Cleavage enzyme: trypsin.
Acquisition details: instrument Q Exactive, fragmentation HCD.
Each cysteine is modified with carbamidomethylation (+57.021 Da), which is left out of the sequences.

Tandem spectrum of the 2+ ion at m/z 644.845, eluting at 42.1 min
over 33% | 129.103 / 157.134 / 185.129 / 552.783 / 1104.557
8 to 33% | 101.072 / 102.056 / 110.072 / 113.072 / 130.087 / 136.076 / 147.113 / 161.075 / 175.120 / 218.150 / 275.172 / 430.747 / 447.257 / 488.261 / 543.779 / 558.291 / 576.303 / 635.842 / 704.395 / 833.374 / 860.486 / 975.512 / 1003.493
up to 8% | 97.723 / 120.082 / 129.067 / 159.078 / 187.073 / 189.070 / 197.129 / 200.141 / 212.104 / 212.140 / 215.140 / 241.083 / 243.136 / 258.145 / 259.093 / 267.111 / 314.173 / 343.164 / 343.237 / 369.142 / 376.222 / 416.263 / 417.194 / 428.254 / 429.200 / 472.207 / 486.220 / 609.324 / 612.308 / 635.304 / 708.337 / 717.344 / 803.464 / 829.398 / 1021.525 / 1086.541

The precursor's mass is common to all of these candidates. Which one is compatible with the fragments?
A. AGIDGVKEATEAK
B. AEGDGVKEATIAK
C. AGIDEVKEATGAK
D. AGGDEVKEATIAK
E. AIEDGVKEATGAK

The peptide is AIEDGVKEATGAK (E). Counting the matched b and y ions gives 4 for A, 4 for B, 11 for C, 5 for D and 19 for E.

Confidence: almost certain
Fragment annotation: [(147.113, "y1"), (218.150, "y2"), (275.172, "y3"), (376.222, "y4"), (447.257, "y5"), (576.303, "y6"), (704.395, "y7"), (803.464, "y8"), (860.486, "y9"), (430.747, "y9(2+)"), (975.512, "y10"), (488.261, "y10(2+)"), (1104.557, "y11"), (552.783, "y11(2+)"), (609.324, "y12(2+)"), (185.129, "b2"), (314.173, "b3"), (429.200, "b4"), (486.220, "b5"), (129.103, "y1-H2O"), (130.087, "y1-NH3"), (200.141, "y2-H2O"), (258.145, "y3-NH3"), (558.291, "y6-H2O"), (1086.541, "y11-H2O"), (543.779, "y11-H2O(2+)"), (157.134, "a2"), (635.842, "prec-H2O(2+)"), (101.072, "internal GA-CO"), (129.067, "internal GA"), (159.078, "internal TG"), (215.140, "internal IE-CO"), (243.136, "internal IE"), (428.254, "internal VKEA"), (102.056, "imm. E")]